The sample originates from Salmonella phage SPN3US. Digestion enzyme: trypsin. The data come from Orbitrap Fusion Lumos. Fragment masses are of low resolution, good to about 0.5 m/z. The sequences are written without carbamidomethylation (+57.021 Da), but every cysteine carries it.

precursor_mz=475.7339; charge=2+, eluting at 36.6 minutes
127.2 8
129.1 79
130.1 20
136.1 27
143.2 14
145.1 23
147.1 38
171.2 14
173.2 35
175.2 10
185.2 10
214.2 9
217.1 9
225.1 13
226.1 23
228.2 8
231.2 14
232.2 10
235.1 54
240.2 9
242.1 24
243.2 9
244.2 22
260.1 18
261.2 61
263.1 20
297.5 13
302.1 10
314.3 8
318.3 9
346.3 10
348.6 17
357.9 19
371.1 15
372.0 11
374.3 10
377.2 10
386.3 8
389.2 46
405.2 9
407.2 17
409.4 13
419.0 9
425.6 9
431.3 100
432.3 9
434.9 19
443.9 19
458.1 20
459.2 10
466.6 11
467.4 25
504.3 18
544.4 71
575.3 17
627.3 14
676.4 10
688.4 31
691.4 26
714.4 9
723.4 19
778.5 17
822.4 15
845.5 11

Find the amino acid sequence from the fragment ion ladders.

The precursor ion (m/z 475.7339, charge 2+) has a neutral mass of 949.453 Da.

The y ions, taken from the C-terminus, build up from water plus a proton (19.018):
y1 147.1: +128.1 = K/Q
y2 261.2: +114.1 = N
y3 374.3: +113.1 = L/I
y4 431.3: +57.0 = G
y5 544.4: +113.1 = L/I
y6 691.4: +147.0 = a mass that would fit F, or M(+15.99)
y7 778.5: +87.1 = S
From: last y ion; to: whole peptide (MH+); difference: 172.0 = possibly A + T, or D + G

Reading from the N-terminal end, the b series starts at a proton (1.007):
b2 173.2: +172.2 = possibly A + T, or D + G
b3 260.1: +86.9 = S
b4 407.2: +147.1 = a mass that would fit F, or M(+15.99)

These steps get as far as [gap 172.2]S[gap 147.1]LGLN(K/Q), leaving the gaps open. L stands for leucine or isoleucine, which have the same mass.

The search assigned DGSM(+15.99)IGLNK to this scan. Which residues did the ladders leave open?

172.2 Da is DG, whose residues add up to 172.048.
147.1 Da is M(+15.99), whose residues add up to 147.035.
Peptide mass: 949.454 Da (calculated).

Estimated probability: 99%
Peaks accounted for:
* 147.1 = y1
* 261.2 = y2
* 374.3 = y3
* 431.3 = y4
* 544.4 = y5
* 691.4 = y6
* 346.3 = y6(2+)
* 778.5 = y7
* 173.2 = b2
* 260.1 = b3
* 407.2 = b4
* 129.1 = y1-H2O
* 244.2 = y2-NH3
* 242.1 = b3-H2O
* 145.1 = a2
* 432.3 = y4 13C